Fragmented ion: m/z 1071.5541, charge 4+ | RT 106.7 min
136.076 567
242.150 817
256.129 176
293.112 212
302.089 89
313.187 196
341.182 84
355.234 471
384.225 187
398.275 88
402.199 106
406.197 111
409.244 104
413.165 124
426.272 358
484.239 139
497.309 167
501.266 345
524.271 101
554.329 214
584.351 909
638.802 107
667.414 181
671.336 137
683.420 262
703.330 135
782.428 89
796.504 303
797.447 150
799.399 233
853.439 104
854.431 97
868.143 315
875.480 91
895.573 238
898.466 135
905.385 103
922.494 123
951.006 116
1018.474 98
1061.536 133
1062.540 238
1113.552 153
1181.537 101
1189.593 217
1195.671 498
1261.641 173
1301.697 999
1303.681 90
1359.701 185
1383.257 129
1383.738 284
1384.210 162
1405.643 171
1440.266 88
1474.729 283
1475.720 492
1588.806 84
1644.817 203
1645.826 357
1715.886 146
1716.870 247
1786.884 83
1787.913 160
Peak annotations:
y5	584.351
y6	683.420
y7	796.504
y8	895.573
y16^2	875.480
y22^2	1195.671
y22^3	797.447
y24^2	1301.697
y24^3	868.143
y25^2	1383.257
y25^3	922.494
y34^3	1261.641
b5	501.266
b11	1113.552
b13	1405.643
b3-18	256.129
b5-17	484.239
int(YE)	293.112
int(SKP)	313.187
int(PGSV)	341.182
int(SSLN)	402.199
int(IYE)	406.197
int(PDAE)	413.165
Y immonium	136.076
Call: VSSLNPDAESIYELYPDPSQLSKPGSVWNDVVLVPSRPK - fairly confident
Modifications: none | Precursor mass error: +1.8 ppm | Bond coverage: 11 of 38 | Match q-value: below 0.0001 | Observed mass: 4282.187 Da
Another precursor seems to contribute: IQLAAGIDGIQYVQFDYVK, 2+, precursor 1071.07. Ions: b2 242.150, b3 355.234, y3 409.244, b4 426.272, b5 497.309, y4 524.271, b6 554.329, b7 667.414, y5 671.336, y6 799.399, y7 898.466, y8 1061.536, y9 1189.593, y11 1359.701, y12 1474.729, y14 1644.817

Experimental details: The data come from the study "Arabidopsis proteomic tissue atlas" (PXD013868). The sample analysed here came from Arabidopsis thaliana. Recorded for this sample: strain: Columbia-0; genotype: wild type. Proteolysis: trypsin. The mass spectrometer used was Q Exactive HF, with HCD as the fragmentation method.